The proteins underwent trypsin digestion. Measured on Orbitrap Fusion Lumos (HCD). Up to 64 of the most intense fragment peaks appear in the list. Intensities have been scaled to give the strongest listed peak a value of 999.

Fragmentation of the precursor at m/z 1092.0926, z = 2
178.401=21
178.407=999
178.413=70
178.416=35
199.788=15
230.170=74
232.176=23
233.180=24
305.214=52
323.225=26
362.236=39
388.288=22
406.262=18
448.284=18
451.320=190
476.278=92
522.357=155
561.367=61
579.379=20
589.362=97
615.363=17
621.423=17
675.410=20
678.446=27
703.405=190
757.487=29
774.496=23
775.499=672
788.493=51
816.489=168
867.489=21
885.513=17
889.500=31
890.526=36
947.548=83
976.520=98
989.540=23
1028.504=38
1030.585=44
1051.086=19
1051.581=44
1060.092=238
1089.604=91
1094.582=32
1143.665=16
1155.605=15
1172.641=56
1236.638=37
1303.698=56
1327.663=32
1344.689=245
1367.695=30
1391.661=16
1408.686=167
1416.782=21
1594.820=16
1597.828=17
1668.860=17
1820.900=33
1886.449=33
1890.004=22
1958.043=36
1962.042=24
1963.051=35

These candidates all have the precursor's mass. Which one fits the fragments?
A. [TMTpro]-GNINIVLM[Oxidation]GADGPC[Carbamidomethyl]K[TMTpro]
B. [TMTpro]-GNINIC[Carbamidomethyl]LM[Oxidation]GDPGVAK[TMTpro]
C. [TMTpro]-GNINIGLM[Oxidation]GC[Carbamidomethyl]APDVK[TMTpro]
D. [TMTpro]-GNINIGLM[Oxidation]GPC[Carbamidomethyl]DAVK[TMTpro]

B

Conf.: 99%
Fragment annotation: {"305.214": "tag ion", "362.236": "b1", "448.284": "a2", "451.320": "y1", "476.278": "b2", "522.357": "y2", "561.367": "a3", "589.362": "b3", "621.423": "y3", "675.410": "a4", "678.446": "y4", "703.405": "b4", "775.499": "y5", "788.493": "a5", "816.489": "b5", "890.526": "y6", "947.548": "y7", "976.520": "b6", "1030.585": "y8-CH4SO", "1060.092": "precursor-CH4SO++", "1089.604": "b7", "1094.582": "y8", "1143.665": "y9-CH4SO", "1172.641": "b8-CH4SO", "1236.638": "b8", "1303.698": "y10-CH4SO", "1344.689": "b10-CH4SO", "1367.695": "y10", "1391.661": "b10-NH3", "1408.686": "b10", "1416.782": "y11-CH4SO", "1594.820": "y12", "1597.828": "b13-CH4SO", "1668.860": "b14-CH4SO"}